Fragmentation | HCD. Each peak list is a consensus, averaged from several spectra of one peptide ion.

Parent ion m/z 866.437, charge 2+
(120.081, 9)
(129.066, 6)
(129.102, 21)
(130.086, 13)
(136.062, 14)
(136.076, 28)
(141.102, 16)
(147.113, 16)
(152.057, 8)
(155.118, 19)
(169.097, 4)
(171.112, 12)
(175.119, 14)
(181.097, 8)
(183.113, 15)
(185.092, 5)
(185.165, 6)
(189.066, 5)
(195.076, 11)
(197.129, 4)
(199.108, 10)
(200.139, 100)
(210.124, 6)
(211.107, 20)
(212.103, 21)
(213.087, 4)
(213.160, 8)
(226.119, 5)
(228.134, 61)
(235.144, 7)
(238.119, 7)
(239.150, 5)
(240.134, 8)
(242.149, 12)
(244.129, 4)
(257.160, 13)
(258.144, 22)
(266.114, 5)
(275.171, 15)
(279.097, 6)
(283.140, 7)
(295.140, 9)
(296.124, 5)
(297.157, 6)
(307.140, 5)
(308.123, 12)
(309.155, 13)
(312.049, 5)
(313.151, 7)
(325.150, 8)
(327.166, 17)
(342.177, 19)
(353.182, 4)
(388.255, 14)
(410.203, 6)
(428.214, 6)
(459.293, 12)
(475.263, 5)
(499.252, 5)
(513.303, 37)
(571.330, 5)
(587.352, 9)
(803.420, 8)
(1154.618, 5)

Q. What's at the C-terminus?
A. K, that is, lysine.

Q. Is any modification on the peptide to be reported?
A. Yes. On the peptide: trioxidation on W10.

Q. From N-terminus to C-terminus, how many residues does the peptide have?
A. 15 residues.

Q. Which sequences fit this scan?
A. NINPTQTAAW[+47.9847]QALQK
Chance of being right: 0.99

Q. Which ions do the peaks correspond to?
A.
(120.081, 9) ?
(129.066, 6) ?
(129.102, 21) y1-H2O
(130.086, 13) y1-NH3
(136.062, 14) ?
(136.076, 28) ?
(141.102, 16) ?
(147.113, 16) y1
(152.057, 8) ?
(155.118, 19) ?
(169.097, 4) ?
(171.112, 12) ?
(175.119, 14) ?
(181.097, 8) ?
(183.113, 15) ?
(185.092, 5) ?
(185.165, 6) ?
(189.066, 5) ?
(195.076, 11) ?
(197.129, 4) ?
(199.108, 10) ?
(200.139, 100) a2
(210.124, 6) b2-H2O
(211.107, 20) b2-NH3
(212.103, 21) ?
(213.087, 4) ?
(213.160, 8) ?
(226.119, 5) int TAA-H2O
(228.134, 61) b2
(235.144, 7) ?
(238.119, 7) ?
(239.150, 5) ?
(240.134, 8) ?
(242.149, 12) ?
(244.129, 4) int TAA
(257.160, 13) y2-H2O
(258.144, 22) y2-NH3
(266.114, 5) ?
(275.171, 15) y2
(279.097, 6) ?
(283.140, 7) ?
(295.140, 9) int NPT-H2O
(296.124, 5) ?
(297.157, 6) ?
(307.140, 5) ?
(308.123, 12) ?
(309.155, 13) int PTQ-H2O
(312.049, 5) ?
(313.151, 7) int NPT
(325.150, 8) b3-NH3
(327.166, 17) int PTQ
(342.177, 19) b3
(353.182, 4) ?
(388.255, 14) y3
(410.203, 6) ?
(428.214, 6) int PTQT
(459.293, 12) y4
(475.263, 5) ?
(499.252, 5) int PTQTA
(513.303, 37) ?
(571.330, 5) ?
(587.352, 9) y5
(803.420, 8) ?
(1154.618, 5) ?

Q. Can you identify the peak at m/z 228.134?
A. For m/z 228.134, the assignment is b2: the first 2 residues (NI), charge 1+.

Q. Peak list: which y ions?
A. y1, y2, y3, y4 and y5.

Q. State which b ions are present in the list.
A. b2 and b3.